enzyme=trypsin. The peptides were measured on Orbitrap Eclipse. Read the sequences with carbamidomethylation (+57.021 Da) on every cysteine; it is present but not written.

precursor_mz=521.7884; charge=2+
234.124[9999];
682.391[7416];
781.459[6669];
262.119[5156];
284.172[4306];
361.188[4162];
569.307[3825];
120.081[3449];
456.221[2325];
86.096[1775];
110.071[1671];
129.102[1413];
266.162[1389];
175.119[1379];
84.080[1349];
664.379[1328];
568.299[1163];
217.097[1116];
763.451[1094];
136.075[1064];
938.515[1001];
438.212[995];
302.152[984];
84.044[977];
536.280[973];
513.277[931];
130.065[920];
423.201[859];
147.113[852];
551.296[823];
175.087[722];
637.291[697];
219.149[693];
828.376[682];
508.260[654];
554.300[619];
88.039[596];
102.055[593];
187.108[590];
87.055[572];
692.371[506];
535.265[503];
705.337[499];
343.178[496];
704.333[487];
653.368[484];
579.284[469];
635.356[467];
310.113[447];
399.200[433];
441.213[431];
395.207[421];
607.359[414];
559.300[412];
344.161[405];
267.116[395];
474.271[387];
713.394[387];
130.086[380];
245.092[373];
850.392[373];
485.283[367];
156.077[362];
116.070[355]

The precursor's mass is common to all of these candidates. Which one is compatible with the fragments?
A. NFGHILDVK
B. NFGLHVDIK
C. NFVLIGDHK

The answer is NFVLIGDHK, option C. Count the b and y ions that match: 4 for A, 3 for B and 10 for C.

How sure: near certain
Annotated peaks: 84.08 imm(K-NH3); 86.10 imm(L/I); 87.06 a1+; 88.04 imm(D); 110.07 imm(H); 120.08 imm(F); 129.10 y1-H2O+; 130.09 y1-NH3+; 147.11 y1+; 234.12 a2+; 245.09 b2-NH3+; 262.12 b2+; 266.16 y2-H2O+; 284.17 y2+; 310.11 internal GDH; 343.18 b3-H2O+; 344.16 b3-NH3+; 361.19 b3+; 399.20 y3+; 423.20 internal IGDH; 438.21 y4-H2O+; 456.22 y4+; 474.27 b4+; 513.28 prec-NH3++; 551.30 y5-H2O+; 569.31 y5+; 664.38 y6-H2O+; 682.39 y6+; 763.45 y7-H2O+; 781.46 y7+